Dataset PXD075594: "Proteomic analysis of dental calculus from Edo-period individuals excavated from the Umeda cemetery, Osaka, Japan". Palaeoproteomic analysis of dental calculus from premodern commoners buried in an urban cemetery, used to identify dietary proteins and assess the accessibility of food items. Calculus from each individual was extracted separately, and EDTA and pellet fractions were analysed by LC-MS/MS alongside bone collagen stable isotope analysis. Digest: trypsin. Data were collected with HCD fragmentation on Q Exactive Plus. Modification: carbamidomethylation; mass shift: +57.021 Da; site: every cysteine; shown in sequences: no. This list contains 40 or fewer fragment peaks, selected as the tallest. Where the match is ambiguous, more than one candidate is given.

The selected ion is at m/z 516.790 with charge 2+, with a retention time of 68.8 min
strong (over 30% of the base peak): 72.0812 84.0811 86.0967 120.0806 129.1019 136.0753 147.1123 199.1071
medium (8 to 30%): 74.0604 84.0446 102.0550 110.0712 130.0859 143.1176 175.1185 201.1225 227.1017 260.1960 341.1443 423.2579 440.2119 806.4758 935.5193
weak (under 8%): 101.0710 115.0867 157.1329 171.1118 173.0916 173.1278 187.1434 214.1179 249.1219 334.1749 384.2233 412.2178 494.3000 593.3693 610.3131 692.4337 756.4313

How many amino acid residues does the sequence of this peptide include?
Its length is 9 residues.

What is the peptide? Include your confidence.
PENVVAYLK (confidence 0.99)

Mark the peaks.
86.0967 = immonium L/I | 129.1019 = y1-H2O | 72.0812 = immonium V | 147.1123 = y1 | 84.0811 = immonium K-NH3 | 136.0753 = immonium Y | 199.1071 = a2 | 130.0859 = y1-NH3 | 227.1017 = b2 | 341.1443 = b3 | 102.0550 = immonium E | 806.4758 = y7 | 84.0446 = immonium E-H2O | 260.1960 = y2 | 143.1176 = int VA-CO | 423.2579 = y3 | 935.5193 = y8 | 440.2119 = b4 | 593.3693 = y5 | 494.3000 = y4 | 384.2233 = int NVVA | 610.3131 = b6 | 171.1118 = int VA | 692.4337 = y6 | 412.2178 = a4 | 334.1749 = int VAY | 214.1179 = int NV

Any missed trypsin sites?
Missed cleavages: none.

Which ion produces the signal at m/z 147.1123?
Identity of m/z 147.1123: y1 - the last residue (K), charge 1+.

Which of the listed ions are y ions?
y1, y2, y3, y4, y5, y6, y7 and y8.

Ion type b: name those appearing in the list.
b2, b3, b4 and b6.